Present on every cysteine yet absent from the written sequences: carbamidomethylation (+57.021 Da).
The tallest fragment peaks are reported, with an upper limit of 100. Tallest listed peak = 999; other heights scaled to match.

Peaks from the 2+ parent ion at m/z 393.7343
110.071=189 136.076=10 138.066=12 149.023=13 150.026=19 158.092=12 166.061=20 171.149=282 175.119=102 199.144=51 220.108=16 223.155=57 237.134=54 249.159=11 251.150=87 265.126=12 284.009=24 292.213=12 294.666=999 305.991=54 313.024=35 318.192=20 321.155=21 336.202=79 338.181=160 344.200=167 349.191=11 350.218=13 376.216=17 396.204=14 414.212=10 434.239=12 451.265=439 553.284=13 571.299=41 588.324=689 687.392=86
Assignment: VVHLYR
Posterior probability: 99%
Precursor mass error: -1.0 ppm | Share of listed intensity explained: 93% | Neutral mass: 785.454 Da | Order not fixed by the main ion series: none
Peak assignments:
- imm. H, 110.071
- imm. Y, 136.076
- y1-NH3, 158.092
- a2, 171.149
- y1, 175.119
- b2, 199.144
- HL-CO internal, 223.155
- VH internal, 237.134
- HL internal, 251.150
- y4++, 294.666
- b3-H2O, 318.192
- y2-NH3, 321.155
- b3, 336.202
- y2, 338.181
- y5++, 344.200
- VHL internal, 350.218
- HLY internal, 414.212
- y3-NH3, 434.239
- y3, 451.265
- y4-NH3, 571.299
- y4, 588.324
- y5, 687.392

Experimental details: The sample is from Homo sapiens. Digestion protease: trypsin. Precursors were fragmented using HCD.